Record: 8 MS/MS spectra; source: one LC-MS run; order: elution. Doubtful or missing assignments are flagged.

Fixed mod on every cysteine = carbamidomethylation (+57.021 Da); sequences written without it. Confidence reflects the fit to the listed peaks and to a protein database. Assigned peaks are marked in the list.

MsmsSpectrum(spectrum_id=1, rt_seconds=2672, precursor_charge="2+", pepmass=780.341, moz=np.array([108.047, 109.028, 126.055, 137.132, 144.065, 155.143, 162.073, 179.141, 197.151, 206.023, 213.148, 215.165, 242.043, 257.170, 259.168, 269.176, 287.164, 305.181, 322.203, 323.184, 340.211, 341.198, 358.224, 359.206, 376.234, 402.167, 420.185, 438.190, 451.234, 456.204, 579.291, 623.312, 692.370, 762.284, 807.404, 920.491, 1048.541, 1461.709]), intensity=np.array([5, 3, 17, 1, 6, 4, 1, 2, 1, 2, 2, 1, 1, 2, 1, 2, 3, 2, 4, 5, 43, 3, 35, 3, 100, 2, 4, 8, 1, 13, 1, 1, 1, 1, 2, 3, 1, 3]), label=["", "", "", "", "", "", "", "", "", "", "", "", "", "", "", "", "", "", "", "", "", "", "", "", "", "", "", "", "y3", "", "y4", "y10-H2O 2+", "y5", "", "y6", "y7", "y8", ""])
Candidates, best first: {"S(+79.97)ESQQLDLQFER": "uncertain", "SES(+79.97)QQLDLQFER": "uncertain"}
Precursor neutral mass: 1558.667 Da

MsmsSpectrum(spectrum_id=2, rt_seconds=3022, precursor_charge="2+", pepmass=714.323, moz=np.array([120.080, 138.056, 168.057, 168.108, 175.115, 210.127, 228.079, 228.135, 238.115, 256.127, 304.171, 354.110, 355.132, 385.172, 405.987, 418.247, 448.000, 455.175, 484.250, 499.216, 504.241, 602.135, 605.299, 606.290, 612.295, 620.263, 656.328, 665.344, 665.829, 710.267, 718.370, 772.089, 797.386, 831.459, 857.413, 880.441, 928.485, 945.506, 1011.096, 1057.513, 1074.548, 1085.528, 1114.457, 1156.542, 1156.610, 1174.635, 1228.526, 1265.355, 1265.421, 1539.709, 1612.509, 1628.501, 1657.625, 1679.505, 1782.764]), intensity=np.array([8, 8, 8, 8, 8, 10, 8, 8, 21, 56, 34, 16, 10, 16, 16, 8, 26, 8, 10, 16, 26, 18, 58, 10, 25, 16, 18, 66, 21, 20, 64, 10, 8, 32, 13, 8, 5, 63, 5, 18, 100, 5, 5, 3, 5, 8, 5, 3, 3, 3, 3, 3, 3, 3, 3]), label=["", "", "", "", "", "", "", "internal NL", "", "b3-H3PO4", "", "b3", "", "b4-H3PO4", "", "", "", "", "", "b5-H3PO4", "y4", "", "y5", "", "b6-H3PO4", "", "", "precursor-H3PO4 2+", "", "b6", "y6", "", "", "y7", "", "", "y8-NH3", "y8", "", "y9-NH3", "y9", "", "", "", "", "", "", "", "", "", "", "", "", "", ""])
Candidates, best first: {"S(+79.97)SVENLLTAEER": "favoured", "SS(+79.97)VENLLTAEER": "outside chance"}
Precursor neutral mass: 1426.631 Da

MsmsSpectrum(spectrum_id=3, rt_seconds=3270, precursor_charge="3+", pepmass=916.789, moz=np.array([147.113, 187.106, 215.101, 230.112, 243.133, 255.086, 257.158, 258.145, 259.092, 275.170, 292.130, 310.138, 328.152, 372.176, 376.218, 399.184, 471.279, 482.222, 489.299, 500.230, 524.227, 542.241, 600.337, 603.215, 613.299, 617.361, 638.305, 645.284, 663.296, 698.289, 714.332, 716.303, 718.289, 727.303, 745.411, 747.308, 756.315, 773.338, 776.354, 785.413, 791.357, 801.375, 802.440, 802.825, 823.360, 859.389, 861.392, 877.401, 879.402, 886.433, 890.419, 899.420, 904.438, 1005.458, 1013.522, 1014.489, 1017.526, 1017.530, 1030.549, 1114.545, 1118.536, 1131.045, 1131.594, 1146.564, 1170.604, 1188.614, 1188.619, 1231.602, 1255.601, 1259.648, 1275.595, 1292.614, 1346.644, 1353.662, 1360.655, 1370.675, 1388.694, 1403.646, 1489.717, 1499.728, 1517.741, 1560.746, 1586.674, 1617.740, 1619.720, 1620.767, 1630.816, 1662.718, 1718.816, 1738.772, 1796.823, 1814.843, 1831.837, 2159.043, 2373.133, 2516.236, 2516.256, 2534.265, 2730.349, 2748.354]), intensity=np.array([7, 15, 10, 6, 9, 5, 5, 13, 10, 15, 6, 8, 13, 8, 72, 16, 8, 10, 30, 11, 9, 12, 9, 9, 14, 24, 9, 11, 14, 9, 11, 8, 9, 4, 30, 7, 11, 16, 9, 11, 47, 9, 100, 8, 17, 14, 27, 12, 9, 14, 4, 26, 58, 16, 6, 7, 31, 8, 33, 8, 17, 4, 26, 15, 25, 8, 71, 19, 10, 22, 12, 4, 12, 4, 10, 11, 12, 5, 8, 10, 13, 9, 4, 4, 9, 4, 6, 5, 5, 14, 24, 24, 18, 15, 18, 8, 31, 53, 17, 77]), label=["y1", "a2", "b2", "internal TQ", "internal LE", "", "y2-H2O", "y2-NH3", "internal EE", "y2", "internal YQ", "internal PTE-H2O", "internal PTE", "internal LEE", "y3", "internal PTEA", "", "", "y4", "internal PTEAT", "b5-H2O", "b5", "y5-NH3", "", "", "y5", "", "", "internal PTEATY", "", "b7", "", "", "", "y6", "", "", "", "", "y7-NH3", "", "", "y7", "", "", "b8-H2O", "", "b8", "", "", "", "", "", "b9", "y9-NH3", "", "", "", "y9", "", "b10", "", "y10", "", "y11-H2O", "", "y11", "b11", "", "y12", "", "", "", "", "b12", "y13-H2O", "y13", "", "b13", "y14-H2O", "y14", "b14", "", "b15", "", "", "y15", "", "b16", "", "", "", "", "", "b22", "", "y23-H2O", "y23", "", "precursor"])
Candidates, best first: {"DVPTEATYQLLEEAGTDLGQQLTQK": "secure"}
PTMs: none
Molecular formula: C118H190N30O45
Calculated monoisotopic mass: 2747.3501 Da
Intensity explained: 62%
Bonds covered: 19 of 24
Precursor neutral mass: 2747.345 Da

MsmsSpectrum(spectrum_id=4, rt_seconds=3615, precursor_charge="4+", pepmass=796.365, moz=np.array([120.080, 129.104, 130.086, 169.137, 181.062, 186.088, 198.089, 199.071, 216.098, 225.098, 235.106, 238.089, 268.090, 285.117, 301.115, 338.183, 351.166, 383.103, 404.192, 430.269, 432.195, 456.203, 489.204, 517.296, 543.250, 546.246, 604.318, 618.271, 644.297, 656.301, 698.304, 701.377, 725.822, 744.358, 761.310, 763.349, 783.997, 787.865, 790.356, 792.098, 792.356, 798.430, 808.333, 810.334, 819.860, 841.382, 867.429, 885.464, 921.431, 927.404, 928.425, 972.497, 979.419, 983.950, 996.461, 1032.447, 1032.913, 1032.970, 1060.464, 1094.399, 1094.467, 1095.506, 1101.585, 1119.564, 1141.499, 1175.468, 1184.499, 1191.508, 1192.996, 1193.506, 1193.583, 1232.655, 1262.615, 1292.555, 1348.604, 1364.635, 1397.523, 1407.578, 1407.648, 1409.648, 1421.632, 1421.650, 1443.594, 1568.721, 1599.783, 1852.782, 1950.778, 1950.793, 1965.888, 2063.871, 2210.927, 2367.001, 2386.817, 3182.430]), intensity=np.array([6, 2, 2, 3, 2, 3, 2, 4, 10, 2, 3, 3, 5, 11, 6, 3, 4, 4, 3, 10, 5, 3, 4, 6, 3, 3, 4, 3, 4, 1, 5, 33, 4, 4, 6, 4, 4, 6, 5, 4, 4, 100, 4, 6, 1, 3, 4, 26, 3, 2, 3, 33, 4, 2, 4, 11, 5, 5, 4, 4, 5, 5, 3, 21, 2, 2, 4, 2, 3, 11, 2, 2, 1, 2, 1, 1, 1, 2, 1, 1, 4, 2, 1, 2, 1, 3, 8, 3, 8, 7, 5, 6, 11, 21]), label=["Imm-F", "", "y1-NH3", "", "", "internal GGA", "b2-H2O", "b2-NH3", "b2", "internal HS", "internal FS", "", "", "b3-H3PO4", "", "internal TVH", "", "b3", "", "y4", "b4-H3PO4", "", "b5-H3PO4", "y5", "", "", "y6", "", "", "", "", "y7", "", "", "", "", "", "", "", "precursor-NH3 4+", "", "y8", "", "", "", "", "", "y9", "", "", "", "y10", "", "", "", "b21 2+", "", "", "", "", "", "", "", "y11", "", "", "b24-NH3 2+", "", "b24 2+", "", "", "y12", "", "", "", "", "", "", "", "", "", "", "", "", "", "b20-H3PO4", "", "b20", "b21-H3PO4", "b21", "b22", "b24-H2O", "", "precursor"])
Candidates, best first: {"SQS(+79.97)FGGGGGGATVHSHAFNNLFSSPPSSPVSK": "favoured", "SQSFGGGGGGATVHS(+79.97)HAFNNLFSSPPSSPVSK": "outside chance"}
Precursor neutral mass: 3181.431 Da

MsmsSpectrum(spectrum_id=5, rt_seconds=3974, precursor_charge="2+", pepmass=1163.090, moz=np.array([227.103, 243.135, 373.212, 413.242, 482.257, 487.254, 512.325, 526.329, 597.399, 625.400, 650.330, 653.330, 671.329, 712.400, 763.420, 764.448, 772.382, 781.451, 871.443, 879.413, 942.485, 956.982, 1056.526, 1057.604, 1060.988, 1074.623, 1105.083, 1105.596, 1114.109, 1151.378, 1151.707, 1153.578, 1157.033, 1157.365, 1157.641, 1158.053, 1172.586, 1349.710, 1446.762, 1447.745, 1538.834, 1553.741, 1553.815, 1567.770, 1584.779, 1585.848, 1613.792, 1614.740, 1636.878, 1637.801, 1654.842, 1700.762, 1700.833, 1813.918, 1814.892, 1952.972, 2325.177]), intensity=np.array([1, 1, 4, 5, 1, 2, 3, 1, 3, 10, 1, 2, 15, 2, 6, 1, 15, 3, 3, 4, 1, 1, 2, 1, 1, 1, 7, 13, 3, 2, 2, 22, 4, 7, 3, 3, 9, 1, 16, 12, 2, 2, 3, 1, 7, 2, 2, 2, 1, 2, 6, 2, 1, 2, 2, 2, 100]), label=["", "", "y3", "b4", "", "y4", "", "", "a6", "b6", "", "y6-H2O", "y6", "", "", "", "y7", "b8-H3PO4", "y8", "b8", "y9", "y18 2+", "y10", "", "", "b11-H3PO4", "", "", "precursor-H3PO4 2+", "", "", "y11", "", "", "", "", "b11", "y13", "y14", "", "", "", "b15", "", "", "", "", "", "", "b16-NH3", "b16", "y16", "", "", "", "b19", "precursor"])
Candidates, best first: {"VLEAVLSS(+79.97)PPVPNAVTPSNPEK": "favoured", "VLEAVLS(+79.97)SPPVPNAVTPSNPEK": "outside chance"}
Precursor neutral mass: 2324.165 Da

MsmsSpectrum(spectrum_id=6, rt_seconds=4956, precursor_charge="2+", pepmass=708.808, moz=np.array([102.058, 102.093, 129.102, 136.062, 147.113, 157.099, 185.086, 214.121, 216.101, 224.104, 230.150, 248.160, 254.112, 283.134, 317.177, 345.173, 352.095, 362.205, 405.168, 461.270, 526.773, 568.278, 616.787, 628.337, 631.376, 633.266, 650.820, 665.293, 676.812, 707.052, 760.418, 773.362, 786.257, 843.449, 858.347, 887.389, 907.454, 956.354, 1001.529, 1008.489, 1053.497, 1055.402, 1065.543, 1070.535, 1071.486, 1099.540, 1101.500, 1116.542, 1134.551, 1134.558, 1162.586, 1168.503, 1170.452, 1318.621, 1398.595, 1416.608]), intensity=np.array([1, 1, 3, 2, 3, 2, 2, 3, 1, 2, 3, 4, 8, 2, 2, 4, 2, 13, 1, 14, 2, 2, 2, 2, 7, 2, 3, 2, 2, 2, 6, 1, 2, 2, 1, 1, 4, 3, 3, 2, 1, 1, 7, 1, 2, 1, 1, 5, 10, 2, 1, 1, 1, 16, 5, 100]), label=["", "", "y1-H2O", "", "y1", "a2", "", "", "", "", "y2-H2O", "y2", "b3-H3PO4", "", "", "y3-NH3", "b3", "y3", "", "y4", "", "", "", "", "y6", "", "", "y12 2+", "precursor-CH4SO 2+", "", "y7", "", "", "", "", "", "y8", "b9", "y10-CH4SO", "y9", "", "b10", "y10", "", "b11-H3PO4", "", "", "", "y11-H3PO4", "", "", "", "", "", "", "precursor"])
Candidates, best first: {"SPS(+79.97)GTM(+15.99)EGIVNTK": "probable", "S(+79.97)PSGTM(+15.99)EGIVNTK": "outside chance"}
PTMs: phosphorylation on S3 and oxidation on M6
Molecular formula: C54H94N15O25PS
Calculated monoisotopic mass: 1415.6004 Da
Intensity explained: 73%
Bonds covered: 10 of 12
Precursor neutral mass: 1415.601 Da

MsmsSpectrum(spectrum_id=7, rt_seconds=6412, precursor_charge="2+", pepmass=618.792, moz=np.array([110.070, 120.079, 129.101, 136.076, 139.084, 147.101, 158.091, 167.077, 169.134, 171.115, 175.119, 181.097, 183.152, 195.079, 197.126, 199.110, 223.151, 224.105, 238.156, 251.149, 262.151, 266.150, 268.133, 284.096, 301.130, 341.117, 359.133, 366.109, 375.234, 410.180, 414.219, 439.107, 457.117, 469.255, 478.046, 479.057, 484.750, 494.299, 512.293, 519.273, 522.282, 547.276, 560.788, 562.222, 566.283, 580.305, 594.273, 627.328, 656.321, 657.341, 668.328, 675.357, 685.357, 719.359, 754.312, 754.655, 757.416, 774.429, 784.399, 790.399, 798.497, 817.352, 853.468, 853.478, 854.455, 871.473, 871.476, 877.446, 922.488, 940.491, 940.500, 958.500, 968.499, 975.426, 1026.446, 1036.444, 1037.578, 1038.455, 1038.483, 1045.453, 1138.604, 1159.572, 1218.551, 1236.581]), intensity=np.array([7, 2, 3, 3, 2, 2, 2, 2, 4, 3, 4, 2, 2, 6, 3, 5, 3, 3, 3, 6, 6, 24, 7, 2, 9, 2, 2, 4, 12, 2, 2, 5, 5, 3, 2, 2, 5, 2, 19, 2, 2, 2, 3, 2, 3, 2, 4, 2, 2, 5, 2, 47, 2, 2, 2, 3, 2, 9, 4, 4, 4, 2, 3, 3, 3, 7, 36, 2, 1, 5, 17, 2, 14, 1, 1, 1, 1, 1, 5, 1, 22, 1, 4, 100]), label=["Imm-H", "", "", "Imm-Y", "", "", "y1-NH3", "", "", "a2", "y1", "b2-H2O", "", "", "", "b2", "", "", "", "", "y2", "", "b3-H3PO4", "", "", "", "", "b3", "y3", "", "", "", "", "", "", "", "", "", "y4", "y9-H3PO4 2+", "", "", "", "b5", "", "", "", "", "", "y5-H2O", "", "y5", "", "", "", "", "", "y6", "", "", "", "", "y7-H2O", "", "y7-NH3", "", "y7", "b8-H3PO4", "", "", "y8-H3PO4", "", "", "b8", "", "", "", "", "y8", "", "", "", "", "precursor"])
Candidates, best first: {"TPS(+79.97)PVYHLSR": "secure"}
PTMs: phosphorylation on S3
Molecular formula: C52H82N15O18P
Calculated monoisotopic mass: 1235.5700 Da
Intensity explained: 58%
Bonds covered: 8 of 9
Precursor neutral mass: 1235.569 Da

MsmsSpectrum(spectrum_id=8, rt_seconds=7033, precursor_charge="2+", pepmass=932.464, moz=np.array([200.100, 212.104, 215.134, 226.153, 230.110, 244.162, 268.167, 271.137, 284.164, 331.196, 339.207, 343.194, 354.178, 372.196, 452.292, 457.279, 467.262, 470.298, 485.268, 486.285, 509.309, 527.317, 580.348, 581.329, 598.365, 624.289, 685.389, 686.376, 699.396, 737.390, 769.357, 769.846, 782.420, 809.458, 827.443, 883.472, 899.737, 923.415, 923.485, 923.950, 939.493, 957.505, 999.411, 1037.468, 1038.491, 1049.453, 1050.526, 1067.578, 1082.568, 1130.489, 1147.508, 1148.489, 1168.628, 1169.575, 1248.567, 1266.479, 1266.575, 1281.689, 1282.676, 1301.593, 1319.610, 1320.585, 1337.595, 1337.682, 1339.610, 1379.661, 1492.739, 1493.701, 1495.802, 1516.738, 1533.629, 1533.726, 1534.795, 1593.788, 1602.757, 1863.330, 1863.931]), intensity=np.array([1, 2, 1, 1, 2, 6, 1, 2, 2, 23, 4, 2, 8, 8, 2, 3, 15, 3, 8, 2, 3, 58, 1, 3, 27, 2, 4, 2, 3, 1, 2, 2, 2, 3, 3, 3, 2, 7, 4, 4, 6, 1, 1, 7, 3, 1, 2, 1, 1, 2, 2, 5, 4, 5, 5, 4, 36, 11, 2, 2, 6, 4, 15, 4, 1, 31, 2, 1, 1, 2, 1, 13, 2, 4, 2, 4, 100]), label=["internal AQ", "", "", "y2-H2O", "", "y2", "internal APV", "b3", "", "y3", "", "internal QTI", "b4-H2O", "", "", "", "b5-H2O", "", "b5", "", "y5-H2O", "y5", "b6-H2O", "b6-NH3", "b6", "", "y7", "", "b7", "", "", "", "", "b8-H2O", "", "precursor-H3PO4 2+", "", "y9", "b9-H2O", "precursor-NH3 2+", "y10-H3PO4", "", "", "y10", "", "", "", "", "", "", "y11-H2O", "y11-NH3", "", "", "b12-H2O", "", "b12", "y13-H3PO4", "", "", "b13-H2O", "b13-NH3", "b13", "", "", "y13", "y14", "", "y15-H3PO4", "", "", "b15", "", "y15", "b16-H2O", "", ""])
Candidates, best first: {"AAQTIITQNS(+79.97)ASAPVSPK": "secure"}
PTMs: phosphorylation on S10
Molecular formula: C76H131N22O30P
Calculated monoisotopic mass: 1862.9139 Da
Intensity explained: 64%
Bonds covered: 12 of 17
Precursor neutral mass: 1862.913 Da

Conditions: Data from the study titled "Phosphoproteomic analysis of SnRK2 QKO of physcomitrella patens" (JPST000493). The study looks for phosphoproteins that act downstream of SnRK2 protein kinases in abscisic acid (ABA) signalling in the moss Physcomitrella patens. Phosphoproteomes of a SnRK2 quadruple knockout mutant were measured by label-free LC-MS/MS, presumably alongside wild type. Recorded for this sample: organism: Physcomitrella patens. Proteins were subjected to digestion with trypsin. Spectra were acquired on TripleTOF 5600.